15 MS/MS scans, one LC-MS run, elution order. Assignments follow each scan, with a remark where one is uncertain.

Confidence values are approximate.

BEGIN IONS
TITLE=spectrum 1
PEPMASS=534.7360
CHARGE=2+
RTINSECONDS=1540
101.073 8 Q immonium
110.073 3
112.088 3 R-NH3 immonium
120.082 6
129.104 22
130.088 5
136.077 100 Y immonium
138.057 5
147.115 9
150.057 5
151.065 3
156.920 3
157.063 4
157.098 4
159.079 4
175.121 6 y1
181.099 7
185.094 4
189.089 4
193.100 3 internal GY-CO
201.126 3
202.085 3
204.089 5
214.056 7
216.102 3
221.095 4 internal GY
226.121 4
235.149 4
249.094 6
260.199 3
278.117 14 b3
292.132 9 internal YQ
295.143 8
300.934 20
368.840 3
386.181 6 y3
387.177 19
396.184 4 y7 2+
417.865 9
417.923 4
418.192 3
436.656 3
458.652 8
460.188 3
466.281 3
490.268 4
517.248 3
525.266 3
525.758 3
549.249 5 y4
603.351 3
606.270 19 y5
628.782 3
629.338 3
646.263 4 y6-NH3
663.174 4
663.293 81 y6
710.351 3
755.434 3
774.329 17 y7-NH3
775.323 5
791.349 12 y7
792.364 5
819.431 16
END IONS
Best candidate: GGYQGGYN[Ammonia-loss]NR
Chance of being right: 0.35
Next best: GGYQGGYNN[Ammonia-loss]R (0.35)
Same sequence; the site is what is uncertain.

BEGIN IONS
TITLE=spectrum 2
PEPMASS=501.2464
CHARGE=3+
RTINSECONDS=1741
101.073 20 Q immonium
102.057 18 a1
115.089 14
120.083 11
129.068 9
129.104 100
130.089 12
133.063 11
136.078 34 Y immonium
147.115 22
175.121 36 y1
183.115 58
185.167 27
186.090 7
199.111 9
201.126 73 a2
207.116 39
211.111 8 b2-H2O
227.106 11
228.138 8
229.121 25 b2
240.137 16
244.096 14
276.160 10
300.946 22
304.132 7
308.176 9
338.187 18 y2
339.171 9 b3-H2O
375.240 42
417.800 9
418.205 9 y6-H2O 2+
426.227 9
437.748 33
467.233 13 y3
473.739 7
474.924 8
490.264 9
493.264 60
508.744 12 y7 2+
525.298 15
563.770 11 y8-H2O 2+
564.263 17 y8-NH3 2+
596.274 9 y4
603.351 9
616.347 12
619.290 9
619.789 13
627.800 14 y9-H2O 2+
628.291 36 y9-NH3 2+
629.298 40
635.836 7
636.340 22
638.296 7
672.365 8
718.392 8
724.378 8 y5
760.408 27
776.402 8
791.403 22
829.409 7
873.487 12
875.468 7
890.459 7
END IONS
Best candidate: EVQQYEKEEYR with an M+1 precursor
Chance of being right: 0.99
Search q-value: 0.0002 | Protein match: Nuclease SbcCD subunit C (RAK27_05725, A0AAW9JS82) | Location: 785-795

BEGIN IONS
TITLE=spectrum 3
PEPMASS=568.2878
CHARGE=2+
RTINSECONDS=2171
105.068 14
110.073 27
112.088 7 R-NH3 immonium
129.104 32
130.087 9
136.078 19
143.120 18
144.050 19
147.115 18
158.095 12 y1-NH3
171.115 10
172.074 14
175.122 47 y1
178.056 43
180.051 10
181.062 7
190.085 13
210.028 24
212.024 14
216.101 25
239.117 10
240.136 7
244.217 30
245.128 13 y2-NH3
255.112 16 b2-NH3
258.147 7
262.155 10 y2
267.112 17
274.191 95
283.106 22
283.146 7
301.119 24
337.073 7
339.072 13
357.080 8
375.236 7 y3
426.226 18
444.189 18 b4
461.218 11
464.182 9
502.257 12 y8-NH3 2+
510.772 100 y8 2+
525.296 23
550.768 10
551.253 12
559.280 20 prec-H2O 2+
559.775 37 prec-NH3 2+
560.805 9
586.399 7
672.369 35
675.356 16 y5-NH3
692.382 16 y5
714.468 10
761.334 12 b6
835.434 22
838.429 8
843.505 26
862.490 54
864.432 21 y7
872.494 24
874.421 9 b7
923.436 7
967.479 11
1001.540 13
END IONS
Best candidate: DRGDW[Dioxidation]VISR
Chance of being right: 0.90
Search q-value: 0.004

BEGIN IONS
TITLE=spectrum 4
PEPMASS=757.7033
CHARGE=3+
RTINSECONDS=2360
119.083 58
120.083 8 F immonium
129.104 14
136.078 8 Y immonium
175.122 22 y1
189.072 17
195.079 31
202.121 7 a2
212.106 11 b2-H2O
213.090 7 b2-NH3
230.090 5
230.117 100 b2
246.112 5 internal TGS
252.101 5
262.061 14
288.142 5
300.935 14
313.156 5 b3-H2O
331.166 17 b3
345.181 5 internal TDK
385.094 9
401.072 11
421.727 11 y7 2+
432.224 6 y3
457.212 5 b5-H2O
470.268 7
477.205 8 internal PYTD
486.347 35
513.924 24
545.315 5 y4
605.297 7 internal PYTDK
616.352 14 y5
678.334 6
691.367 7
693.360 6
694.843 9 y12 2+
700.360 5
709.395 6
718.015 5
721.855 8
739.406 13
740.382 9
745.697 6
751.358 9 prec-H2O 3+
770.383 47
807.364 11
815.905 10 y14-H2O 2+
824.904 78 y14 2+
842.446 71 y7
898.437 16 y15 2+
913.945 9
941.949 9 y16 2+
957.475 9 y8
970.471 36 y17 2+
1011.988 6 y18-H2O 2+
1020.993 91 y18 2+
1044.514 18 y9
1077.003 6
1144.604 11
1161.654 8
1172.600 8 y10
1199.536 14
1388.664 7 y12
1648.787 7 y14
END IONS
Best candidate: TQTGSFPYTDKSDPEAIQER with an M+1 precursor
Chance of being right: 0.99
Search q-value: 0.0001 | Protein match: S1-like domain-containing RNA-binding protein (RAK27_17415, A0AAW9K9F3) | Location: 235-254

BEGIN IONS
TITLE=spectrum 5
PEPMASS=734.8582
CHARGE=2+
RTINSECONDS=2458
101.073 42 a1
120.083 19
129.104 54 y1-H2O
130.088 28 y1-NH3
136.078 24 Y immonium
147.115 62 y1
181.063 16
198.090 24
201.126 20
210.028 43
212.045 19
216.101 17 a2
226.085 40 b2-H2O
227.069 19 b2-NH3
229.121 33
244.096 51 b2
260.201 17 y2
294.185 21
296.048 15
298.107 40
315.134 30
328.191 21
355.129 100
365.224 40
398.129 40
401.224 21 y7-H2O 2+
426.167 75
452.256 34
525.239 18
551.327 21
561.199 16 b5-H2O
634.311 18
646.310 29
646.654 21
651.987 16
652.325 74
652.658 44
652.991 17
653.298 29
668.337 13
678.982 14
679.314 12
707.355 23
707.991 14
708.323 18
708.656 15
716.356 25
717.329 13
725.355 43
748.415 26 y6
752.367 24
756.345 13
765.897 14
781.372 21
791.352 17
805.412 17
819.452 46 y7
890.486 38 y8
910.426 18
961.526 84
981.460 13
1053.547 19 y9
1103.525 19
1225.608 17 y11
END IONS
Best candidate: QN[Deamidated]GDYAASC[Carbamidomethyl]QLLK
Chance of being right: 0.60
Next best: Q[Deamidated]NGDYAASC[Carbamidomethyl]QLLK (0.25)
Protein match: Tetratricopeptide repeat protein (RAK27_09445, A0AAW9K5D1) | Location: 13-25

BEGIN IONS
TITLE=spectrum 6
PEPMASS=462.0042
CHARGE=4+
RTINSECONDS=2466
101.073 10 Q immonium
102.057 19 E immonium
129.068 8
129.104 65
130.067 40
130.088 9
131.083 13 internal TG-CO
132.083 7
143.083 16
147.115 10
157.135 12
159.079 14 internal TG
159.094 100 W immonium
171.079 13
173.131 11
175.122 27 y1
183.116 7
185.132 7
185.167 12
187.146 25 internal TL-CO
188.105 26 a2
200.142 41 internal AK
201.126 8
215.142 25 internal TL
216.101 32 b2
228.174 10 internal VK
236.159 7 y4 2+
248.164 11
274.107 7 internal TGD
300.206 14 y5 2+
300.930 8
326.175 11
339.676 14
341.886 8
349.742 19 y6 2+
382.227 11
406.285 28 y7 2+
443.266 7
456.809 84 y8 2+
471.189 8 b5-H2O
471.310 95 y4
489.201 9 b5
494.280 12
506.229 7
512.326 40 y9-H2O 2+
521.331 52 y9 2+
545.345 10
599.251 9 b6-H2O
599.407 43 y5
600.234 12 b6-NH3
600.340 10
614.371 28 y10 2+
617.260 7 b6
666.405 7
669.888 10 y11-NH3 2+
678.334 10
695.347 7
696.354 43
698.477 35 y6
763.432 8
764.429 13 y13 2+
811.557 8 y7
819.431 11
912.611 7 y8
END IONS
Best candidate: NTTGDQWETLVKPAKR with an M+1 precursor
Chance of being right: 0.99
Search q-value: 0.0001 | Protein match: S-adenosylmethionine:tRNA ribosyltransferase-isomerase (queA, A0AAW9K4V4) | Location: 87-102

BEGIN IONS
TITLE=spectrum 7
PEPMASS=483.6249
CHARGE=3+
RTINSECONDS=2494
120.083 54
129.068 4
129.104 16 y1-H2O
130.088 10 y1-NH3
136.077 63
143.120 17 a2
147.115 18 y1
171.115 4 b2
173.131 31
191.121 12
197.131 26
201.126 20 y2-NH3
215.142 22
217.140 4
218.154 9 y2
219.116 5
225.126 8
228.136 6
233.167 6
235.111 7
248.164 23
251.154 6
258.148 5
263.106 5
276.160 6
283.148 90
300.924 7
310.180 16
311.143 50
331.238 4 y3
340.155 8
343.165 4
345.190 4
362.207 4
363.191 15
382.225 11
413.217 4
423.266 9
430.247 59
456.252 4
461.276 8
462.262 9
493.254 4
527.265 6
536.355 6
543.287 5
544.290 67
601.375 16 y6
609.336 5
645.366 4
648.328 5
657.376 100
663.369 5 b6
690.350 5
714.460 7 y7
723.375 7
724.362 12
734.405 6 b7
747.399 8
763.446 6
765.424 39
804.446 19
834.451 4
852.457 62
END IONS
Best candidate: AVLHNQALGNVLAK with an M+1 precursor
Chance of being right: 0.90
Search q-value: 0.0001 | Protein match: Ribonuclease HIII (rnhC, A0AAW9K1T3) | Location: 183-196

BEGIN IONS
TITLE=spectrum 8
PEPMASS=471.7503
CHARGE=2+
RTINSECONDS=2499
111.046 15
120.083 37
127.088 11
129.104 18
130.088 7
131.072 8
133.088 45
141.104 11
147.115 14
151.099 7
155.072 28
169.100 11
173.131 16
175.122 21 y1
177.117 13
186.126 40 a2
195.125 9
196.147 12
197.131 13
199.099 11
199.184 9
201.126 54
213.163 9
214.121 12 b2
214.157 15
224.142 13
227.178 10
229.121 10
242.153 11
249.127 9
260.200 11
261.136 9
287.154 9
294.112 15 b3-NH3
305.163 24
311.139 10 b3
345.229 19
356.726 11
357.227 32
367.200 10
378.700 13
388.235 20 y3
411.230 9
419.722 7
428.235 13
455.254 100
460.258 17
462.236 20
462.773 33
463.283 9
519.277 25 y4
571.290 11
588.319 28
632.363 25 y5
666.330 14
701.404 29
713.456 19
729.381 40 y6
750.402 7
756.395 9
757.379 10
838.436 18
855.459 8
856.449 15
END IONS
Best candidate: NVN[Ammonia-loss]IMNVR
Chance of being right: 0.90
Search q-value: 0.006

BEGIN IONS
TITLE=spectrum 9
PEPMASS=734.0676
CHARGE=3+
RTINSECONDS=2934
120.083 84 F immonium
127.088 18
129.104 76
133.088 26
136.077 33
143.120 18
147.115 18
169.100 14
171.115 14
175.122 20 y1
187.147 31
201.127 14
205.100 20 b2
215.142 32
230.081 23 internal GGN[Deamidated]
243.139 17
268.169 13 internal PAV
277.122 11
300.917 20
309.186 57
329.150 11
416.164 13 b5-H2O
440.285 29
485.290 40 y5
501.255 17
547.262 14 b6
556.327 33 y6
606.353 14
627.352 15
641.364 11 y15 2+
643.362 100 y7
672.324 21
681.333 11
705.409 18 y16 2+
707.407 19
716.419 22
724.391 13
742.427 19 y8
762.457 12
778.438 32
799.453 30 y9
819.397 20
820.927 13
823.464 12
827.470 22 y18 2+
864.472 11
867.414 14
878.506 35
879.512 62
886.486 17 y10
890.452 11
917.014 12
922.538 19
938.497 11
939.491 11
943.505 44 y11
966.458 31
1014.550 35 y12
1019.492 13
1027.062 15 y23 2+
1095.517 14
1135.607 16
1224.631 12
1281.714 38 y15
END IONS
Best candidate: FGGGN[Deamidated]ILMKPAVAGSGVSAGGPVR
Chance of being right: 0.90
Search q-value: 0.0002

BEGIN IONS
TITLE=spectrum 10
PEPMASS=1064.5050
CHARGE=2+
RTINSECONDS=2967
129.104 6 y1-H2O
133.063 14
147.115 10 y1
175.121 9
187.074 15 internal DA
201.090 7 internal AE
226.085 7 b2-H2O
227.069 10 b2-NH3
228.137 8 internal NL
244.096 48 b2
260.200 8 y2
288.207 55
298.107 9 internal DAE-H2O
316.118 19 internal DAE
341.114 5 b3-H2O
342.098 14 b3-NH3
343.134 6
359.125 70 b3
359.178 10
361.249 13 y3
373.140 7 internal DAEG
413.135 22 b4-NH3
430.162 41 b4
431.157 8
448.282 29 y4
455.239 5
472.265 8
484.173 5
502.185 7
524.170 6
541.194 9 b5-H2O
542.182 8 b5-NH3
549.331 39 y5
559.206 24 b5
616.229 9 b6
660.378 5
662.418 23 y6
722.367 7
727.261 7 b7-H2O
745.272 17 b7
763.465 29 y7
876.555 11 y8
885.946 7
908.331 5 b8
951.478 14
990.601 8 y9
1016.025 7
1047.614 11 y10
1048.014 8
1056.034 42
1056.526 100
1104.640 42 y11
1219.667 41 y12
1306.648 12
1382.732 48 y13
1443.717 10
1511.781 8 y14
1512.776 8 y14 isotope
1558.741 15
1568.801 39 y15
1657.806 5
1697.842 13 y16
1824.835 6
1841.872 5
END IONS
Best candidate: DQDAEGEYDGGNLTLTSTLK with an M+1 precursor
Chance of being right: 0.99
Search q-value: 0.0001 | Protein match: BMP family protein (RAK27_06530, A0AAW9JUP6) | Location: 265-284

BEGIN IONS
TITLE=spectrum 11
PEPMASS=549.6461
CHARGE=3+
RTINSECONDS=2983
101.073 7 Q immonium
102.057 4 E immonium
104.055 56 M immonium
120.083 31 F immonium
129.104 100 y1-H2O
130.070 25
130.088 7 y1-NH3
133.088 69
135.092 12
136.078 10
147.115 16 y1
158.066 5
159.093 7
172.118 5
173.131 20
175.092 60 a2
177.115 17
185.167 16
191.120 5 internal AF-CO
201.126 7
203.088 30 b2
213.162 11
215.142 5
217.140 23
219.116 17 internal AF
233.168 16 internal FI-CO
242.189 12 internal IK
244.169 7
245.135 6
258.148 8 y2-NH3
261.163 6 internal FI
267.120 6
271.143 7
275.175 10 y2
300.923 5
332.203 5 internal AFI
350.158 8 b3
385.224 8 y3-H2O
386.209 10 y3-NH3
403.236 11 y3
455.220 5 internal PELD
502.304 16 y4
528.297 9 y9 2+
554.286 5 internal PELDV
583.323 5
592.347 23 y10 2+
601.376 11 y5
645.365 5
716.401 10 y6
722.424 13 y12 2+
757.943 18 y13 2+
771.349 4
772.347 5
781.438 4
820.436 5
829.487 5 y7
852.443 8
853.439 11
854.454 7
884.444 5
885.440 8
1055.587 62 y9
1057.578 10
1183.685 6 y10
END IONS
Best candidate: MAFIKPELDVVQQK with an M+1 precursor
Chance of being right: 0.99
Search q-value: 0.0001 | Protein match: Membrane protein insertase YidC (yidC, A0AAW9K1B9) | Location: 92-105

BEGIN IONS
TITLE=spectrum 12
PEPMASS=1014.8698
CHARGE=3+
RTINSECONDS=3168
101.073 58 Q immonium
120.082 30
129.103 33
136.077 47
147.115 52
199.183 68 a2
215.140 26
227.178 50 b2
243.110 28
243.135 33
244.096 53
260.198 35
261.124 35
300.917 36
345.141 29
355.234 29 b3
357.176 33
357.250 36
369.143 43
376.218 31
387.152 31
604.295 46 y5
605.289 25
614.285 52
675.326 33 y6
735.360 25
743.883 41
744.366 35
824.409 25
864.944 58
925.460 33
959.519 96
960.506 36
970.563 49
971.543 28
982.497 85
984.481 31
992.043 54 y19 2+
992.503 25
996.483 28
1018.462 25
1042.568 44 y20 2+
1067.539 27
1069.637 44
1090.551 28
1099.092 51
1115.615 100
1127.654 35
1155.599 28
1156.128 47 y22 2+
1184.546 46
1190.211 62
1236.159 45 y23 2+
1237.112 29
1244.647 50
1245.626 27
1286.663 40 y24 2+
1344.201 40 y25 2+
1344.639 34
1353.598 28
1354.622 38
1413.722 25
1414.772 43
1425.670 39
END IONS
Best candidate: LLQDTC[Carbamidomethyl]LNTGTTVIVITHN[Deamidated]SAIAPM[Oxidation]ANR with an M+1 precursor
Chance of being right: 0.50
Next best: LLQDTC[Carbamidomethyl]LNTGTTVIVITHNSAIAPM[Oxidation]ANR with an M+2 precursor (0.05)
A deamidated peptide is hard to tell from a heavier isotope of the unmodified one.

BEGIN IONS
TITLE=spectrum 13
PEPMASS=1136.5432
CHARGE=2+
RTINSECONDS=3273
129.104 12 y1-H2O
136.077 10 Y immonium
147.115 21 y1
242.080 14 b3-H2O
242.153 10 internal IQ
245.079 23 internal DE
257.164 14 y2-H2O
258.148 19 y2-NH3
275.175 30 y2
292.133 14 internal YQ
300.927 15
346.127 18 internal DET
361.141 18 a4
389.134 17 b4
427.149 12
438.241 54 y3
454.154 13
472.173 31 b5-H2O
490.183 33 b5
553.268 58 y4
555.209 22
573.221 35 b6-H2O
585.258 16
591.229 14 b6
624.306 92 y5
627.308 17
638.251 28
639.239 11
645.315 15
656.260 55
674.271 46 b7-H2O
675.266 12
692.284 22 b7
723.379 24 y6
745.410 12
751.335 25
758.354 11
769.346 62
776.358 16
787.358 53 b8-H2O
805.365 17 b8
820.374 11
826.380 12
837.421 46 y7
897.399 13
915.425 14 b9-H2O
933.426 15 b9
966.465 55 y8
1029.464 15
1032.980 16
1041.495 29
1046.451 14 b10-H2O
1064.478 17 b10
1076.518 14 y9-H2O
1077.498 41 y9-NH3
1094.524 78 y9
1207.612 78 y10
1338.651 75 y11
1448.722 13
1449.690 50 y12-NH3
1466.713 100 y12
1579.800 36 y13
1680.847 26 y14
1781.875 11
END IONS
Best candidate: GSDETTTIQMIQENVADYQK with an M+1 precursor
Chance of being right: 0.99
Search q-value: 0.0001 | Protein match: Peptidase (CNY62_04245, A0A1D2LLM6) | Location: 85-104

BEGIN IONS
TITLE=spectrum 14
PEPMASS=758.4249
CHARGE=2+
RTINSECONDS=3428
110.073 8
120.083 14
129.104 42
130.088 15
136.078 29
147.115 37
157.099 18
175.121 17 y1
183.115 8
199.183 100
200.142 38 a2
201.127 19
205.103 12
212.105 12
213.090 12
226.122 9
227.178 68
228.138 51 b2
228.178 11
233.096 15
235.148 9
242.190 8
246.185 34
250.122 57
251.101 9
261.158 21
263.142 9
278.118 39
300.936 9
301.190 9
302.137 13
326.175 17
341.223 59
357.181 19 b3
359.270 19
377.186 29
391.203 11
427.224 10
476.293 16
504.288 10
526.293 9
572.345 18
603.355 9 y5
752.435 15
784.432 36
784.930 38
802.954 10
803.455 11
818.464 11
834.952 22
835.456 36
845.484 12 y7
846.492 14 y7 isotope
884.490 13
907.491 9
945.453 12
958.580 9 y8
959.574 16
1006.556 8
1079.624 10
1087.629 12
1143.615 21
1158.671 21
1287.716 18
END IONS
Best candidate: NLEAQ[Deamidated]LELTVIDR with an M+1 precursor
Chance of being right: 0.40

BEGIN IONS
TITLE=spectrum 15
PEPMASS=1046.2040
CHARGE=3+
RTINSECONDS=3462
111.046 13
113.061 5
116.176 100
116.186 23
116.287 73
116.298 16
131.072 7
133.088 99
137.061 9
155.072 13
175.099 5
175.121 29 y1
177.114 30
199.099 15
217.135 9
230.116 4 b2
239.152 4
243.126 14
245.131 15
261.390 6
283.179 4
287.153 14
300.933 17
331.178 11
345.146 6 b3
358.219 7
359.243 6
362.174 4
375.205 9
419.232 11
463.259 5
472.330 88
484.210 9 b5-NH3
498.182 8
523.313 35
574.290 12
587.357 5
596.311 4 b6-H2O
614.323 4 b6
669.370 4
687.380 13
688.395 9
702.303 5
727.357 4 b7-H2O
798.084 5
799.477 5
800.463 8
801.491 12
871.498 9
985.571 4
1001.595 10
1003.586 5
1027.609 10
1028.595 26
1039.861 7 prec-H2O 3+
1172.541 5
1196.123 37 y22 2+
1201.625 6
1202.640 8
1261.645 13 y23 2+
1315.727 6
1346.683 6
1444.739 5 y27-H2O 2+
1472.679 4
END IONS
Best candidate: QTDVGIMPPNAYVLGHEQEAADAILQAQR with an M+1 precursor
Chance of being right: 0.90
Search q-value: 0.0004 | Protein match: Phosphate/phosphite/phosphonate ABC transporter substrate-binding protein (RAK27_02665, A0AAW9JMC6) | Location: 92-120

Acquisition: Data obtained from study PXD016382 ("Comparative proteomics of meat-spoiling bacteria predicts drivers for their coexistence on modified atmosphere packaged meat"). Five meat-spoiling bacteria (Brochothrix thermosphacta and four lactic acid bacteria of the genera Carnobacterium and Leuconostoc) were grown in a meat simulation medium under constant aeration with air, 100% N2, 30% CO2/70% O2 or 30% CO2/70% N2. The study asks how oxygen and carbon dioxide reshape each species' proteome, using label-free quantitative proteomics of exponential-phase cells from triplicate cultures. Conditions of this sample: material: bacterial cells; medium: meat simulation medium; time: exponential growth phase. Digestion: trypsin. Spectra from Q Exactive HF-X, fragmentation method HCD.